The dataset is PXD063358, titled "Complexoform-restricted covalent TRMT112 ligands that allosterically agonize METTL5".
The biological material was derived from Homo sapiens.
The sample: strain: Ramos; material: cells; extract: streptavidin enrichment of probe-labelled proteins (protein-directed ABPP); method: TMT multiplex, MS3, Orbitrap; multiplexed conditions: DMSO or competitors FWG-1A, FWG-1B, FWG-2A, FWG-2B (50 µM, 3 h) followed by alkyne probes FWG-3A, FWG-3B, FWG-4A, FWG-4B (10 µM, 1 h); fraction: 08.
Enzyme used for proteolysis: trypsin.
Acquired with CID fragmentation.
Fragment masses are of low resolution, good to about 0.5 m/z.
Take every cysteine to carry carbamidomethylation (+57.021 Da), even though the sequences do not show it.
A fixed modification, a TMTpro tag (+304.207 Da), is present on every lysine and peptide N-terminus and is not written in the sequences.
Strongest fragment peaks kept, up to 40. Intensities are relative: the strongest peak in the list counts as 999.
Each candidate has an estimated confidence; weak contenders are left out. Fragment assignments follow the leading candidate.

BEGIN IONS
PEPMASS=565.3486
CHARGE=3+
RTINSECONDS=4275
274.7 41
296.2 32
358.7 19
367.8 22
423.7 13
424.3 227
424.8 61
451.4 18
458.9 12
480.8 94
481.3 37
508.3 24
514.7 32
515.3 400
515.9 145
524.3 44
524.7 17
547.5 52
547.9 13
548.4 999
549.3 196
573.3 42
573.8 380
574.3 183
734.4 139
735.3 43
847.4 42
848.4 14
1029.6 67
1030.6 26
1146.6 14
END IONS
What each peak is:
451.4: y1 +K
548.4: y2 +P
274.7: y2++
524.3: b7++
1146.6: b8 +V
573.8: b8++
1029.6: b7-H2O
515.3: b7-H2O++
424.3: y5++ or b5++
480.8: b6++ or y6++
734.4: b4 or y4
549.3: y2 isotope
ID: EATQILSVPK
Estimated probability: 99%
Precursor mass error: -1.9 ppm
Share of listed intensity explained: 76%
Cleavages seen: 3 of 9
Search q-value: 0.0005
Protein's organism: Homo sapiens
Neutral mass: 1693.024 Da
Stretches of unproven order: E1-S7